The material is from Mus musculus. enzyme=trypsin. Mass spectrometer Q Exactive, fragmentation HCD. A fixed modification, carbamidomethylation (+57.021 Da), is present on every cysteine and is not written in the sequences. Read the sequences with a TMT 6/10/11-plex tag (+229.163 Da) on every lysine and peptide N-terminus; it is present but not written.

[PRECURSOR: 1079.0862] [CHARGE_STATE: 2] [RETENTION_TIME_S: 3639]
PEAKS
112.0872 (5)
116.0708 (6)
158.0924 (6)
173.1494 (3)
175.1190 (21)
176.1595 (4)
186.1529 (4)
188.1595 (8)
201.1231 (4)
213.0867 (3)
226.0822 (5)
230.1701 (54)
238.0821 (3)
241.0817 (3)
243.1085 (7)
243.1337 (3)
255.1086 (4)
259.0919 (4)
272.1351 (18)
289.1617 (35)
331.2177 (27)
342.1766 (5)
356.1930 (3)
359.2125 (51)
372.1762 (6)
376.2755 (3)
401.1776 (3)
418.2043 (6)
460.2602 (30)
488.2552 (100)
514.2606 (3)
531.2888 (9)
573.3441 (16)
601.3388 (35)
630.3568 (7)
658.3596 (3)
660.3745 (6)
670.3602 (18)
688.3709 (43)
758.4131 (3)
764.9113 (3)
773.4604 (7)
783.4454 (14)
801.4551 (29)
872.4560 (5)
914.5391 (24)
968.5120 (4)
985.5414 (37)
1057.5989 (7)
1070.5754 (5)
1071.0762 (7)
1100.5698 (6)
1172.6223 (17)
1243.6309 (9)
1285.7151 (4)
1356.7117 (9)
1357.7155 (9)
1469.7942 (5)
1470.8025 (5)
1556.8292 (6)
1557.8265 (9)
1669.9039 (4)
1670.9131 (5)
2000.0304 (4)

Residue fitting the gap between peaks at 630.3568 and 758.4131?
The spacing of 128.0563 matches glutamine (Q), whose residue mass is 128.0586.

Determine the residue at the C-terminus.
Arginine, symbol R.

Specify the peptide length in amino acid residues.
It has 16 residues.

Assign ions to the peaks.
- 175.1190: y1
- 289.1617: y2
- 418.2043: y3
- 531.2888: y4
- 630.3568: y5
- 758.4131: y6
- 872.4560: y7
- 985.5414: y8
- 1100.5698: y9
- 1243.6309: y10
- 1356.7117: y11
- 1469.7942: y12
- 1556.8292: y13
- 1669.9039: y14
- 359.2125: b1
- 488.2552: b2
- 601.3388: b3
- 688.3709: b4
- 801.4551: b5
- 914.5391: b6
- 1057.5989: b7
- 1172.6223: b8
- 1285.7151: b9
- 158.0924: y1-NH3
- 272.1351: y2-NH3
- 401.1776: y3-NH3
- 514.2606: y4-NH3
- 968.5120: y8-NH3
- 670.3602: b4-H2O
- 783.4454: b5-H2O
- 331.2177: a1
- 460.2602: a2
- 573.3441: a3
- 660.3745: a4
- 773.4604: a5
- 1070.5754: p-NH3++
- 201.1231: int(IS)
- 241.0817: int(E[Methyl]D-H2O)
- 243.1085: int(NQ)
- 243.1337: int(EI)
- 259.0919: int(E[Methyl]D)
- 342.1766: int(NQV)
- 356.1930: int(LNQ)
- 372.1762: int(LE[Methyl]D)
- 112.0872: immonium R-NH3
- 230.1701: whole tag
- 1071.0762: p-NH3++ M+1
- 1357.7155: y11 M+1
- 1470.8025: y12 M+1
- 1557.8265: y13 M+1
- 1670.9131: y14 M+1

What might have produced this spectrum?
EEISLLE[Methyl]DLNQVIENR
Reliability: highly likely

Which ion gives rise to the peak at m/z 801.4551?
At m/z 801.4551: b5, corresponding to the first 5 residues (EEISL), charge 1+.

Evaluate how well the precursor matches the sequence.
Calc. m/z 1079.0837, error +2.4 ppm.

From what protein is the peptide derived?
Sarcalumenin (Srl, Q7TQ48), residues 309 to 324.

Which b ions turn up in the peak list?
b1, b2, b3, b4, b5, b6, b7, b8 and b9.